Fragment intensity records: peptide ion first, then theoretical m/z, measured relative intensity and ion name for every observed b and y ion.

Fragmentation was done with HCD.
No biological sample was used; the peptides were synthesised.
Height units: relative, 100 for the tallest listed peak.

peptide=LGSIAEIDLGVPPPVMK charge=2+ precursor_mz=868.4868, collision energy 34
BEGIN PEAKS
147.113; 7 (y1),
171.113; 5 (b2),
258.145; 12 (b3),
278.153; 5 (y2),
371.229; 4 (b4),
377.222; 2 (y3),
474.274; 9 (y4),
571.327; 24 (y5),
668.380; 100 (y6),
767.448; 2 (y7),
799.420; 2 (b8),
824.470; 6 (y8),
937.554; 2 (y9),
969.525; 2 (b10),
1052.581; 7 (y10),
1165.646; 4 (b12),
1165.665; 4 (y11),
1294.708; 3 (y12),
1365.745; 5 (y13)
END PEAKS

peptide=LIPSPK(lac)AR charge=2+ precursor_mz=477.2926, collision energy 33
BEGIN PEAKS
175.119; 20 (y1),
227.175; 9 (b2),
246.156; 2 (y2),
272.166; 36 (y4++),
315.682; 2 (y5++),
364.208; 42 (y6++),
390.237; 3 (b7++),
446.272; 3 (y3),
543.325; 81 (y4),
630.357; 33 (y5),
727.410; 100 (y6)
END PEAKS

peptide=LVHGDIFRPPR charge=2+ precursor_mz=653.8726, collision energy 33
BEGIN PEAKS
175.119; 27 (y1),
213.160; 2 (b2),
272.172; 17 (y2),
350.219; 25 (b3),
369.224; 40 (y3),
393.243; 26 (y6++),
407.240; 3 (b4),
479.267; 3 (y8++),
518.290; 4 (b9++),
522.267; 18 (b5),
547.796; 100 (y9++),
597.331; 20 (y10++),
635.351; 6 (b6),
672.394; 4 (y5),
782.420; 2 (b7),
785.478; 19 (y6),
900.505; 4 (y7),
938.521; 21 (b8),
957.526; 23 (y8),
1094.585; 8 (y9)
END PEAKS

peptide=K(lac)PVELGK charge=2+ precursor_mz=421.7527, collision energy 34
BEGIN PEAKS
147.113; 23 (y1),
204.134; 33 (y2),
298.176; 12 (b2),
317.218; 43 (y3),
321.695; 28 (y6++),
397.245; 20 (b3),
446.261; 33 (y4),
526.287; 15 (b4),
545.329; 32 (y5),
639.371; 2 (b5),
642.382; 100 (y6),
696.393; 2 (b6)
END PEAKS

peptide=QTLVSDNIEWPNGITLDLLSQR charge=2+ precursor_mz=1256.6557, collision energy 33
BEGIN PEAKS
175.119; 73 (y1),
230.114; 26 (b2),
343.198; 34 (b3),
390.210; 21 (y3),
442.266; 18 (b4),
616.378; 25 (y5),
945.536; 18 (y8),
1115.642; 19 (y10),
1326.738; 100 (y12),
1512.817; 25 (y13)
END PEAKS

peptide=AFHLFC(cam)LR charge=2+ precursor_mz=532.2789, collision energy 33
BEGIN PEAKS
175.119; 24 (y1),
219.113; 3 (b2),
288.203; 30 (y2),
356.172; 41 (b3),
423.226; 72 (y6++),
448.234; 10 (y3),
469.256; 5 (b4),
496.760; 2 (y7++),
595.302; 90 (y4),
708.386; 100 (y5),
845.445; 37 (y6)
END PEAKS

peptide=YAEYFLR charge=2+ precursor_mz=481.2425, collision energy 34
BEGIN PEAKS
175.119; 48 (y1),
235.108; 27 (b2),
288.203; 13 (y2),
364.150; 12 (b3),
435.271; 23 (y3),
598.335; 55 (y4),
727.377; 100 (y5),
787.366; 2 (b6),
798.414; 84 (y6)
END PEAKS

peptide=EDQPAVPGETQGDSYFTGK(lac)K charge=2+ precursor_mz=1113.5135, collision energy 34
BEGIN PEAKS
147.113; 26 (y1),
373.135; 65 (b3),
505.298; 27 (y4),
541.225; 48 (b5),
652.366; 20 (y5),
793.870; 15 (y14++),
794.368; 30 (b8),
815.430; 22 (y6),
902.462; 58 (y7),
1074.510; 46 (y9),
1586.733; 100 (y14)
END PEAKS